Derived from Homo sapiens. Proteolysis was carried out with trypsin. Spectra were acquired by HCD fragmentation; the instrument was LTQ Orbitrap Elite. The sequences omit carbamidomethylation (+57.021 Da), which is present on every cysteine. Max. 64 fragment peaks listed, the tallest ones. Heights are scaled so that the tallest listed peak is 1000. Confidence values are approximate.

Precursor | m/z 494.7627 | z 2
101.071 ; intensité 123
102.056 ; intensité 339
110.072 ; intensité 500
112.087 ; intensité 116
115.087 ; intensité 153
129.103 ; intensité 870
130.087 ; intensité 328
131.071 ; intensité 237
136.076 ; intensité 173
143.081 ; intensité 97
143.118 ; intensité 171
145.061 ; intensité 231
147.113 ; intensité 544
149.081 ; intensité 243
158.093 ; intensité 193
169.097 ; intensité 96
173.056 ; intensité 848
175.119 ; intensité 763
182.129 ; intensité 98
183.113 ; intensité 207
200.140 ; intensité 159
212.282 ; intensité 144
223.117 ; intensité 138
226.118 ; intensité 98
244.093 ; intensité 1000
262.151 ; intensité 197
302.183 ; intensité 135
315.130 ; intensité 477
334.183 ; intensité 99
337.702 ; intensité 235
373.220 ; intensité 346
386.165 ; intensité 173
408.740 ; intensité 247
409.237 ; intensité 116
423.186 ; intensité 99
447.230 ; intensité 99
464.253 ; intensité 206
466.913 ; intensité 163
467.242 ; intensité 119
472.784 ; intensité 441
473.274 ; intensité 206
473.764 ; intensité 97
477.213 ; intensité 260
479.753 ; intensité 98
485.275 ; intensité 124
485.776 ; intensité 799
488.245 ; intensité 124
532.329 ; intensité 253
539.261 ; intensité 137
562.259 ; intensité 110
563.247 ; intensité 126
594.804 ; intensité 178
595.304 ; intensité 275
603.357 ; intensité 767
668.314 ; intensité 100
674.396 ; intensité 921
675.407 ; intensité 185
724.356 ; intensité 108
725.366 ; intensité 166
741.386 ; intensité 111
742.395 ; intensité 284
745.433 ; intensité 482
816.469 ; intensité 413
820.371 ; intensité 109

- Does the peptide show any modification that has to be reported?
  The answer is yes: carbamylation on the N-terminus.

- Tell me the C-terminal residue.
  Arginine, R.

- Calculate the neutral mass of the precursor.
  Result 987.511 Da; calc: (m/z − 1.00728) × 2.

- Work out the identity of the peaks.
  y1 +R at 175.119; y5 at 603.357; y5++ at 302.183; y6 +A at 674.396; y6++ at 337.702; y7 +A at 745.433; y7++ at 373.220; y8 +A at 816.469; y8++ at 408.740; b1 +[Carbamyl]-E at 173.056; b2 +A at 244.093; b3 +A at 315.130; b4 +A at 386.165; y1-NH3 at 158.093; a1 at 145.061; int. AA-CO at 115.087; int. AA at 143.081; Imm-Q at 101.071; Imm-E at 102.056; Imm-R-NH3 at 112.087

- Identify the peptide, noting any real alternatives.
  [Carbamyl]-EAAAATQKR - fairly high

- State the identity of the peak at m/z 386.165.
  The ion b4 accounts for m/z 386.165: the first 4 residues (EAAA), charge 1+.